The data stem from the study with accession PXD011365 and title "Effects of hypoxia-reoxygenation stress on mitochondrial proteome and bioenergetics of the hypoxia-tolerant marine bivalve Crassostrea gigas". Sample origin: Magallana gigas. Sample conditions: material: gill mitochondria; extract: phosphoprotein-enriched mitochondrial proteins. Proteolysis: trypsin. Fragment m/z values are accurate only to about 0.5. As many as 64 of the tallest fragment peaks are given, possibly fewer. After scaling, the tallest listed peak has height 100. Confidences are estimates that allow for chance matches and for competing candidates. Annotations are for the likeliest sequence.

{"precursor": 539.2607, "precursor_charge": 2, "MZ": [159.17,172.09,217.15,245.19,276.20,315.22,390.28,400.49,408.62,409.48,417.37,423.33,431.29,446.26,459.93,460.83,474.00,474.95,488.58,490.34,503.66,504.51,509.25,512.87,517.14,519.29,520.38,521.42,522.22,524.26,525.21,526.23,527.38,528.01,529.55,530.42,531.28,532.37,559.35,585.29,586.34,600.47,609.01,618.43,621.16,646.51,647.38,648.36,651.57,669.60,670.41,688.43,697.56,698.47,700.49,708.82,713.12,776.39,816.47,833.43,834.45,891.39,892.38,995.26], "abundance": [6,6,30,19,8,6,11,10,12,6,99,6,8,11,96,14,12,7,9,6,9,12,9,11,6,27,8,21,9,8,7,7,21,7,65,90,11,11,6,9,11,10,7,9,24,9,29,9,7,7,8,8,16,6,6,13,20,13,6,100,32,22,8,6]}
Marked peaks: {"276.20": "y2", "390.28": "y3", "519.29": "y4", "647.38": "y5", "833.43": "y6", "417.37": "y6 2+", "474.00": "y7 2+", "245.19": "b2", "431.29": "b3", "559.35": "b4", "688.43": "b5", "315.22": "y5-H2O 2+", "816.47": "y6-NH3", "670.41": "b5-H2O", "217.15": "a2", "530.42": "precursor-H2O 2+", "159.17": "imm W", "520.38": "y4 isotope", "648.36": "y5 isotope", "834.45": "y6 isotope"}
Best match: MIWQENTR
Confidence in the match: 99%
Modifications: none; Chemical formula: C46H72N14O14S; Calculated mass: 1076.5073 Da; Precursor error: -0.4 ppm; Share of listed intensity explained: 47%; Bonds covered: 6 of 7; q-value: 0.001; Measured neutral mass: 1076.507 Da